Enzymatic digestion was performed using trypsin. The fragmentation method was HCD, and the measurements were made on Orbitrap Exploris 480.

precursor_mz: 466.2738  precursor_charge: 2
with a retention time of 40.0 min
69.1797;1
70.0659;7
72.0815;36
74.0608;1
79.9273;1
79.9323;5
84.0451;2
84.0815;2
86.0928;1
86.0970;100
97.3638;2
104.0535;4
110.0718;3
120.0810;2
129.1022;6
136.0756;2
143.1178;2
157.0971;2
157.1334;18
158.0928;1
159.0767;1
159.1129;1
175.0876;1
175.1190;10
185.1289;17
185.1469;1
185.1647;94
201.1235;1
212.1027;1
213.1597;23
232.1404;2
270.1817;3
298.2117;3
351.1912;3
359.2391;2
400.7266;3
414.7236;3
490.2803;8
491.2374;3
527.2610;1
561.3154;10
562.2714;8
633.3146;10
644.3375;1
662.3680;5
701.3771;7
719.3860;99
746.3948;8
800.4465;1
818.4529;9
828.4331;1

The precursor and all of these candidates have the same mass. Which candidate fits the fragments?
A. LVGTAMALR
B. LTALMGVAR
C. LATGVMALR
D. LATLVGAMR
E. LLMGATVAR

A, which is LVGTAMALR. The matched b and y ions number 10 for A, 2 for B, 6 for C, 3 for D and 2 for E.

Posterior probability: 0.99
Peak labels: V immonium (72.0815) | T immonium (74.0608) | L/I immonium (86.0970) | M immonium (104.0535) | internal-VG-28 (129.1022) | internal-VG (157.0971) | y1-17 (158.0928) | internal-GT (159.0767) | y1 (175.1190) | a2 (185.1647) | b2 (213.1597) | b3 (270.1817) | y7-18^2 (351.1912) | y3 (359.2391) | y8-18^2 (400.7266) | y4 (490.2803) | y5 (561.3154) | b7 (644.3375) | y6 (662.3680) | y7-18 (701.3771) | y7 (719.3860) | y8-18 (800.4465) | y8 (818.4529)
Likely co-fragmented peptide: ALLAAMQGR, 2+, precursor 465.76. Ions: b2 (185.1289) | y2 (232.1404) | b3 (298.2117) | y4 (491.2374) | y6 (633.3146) | y7 (746.3948)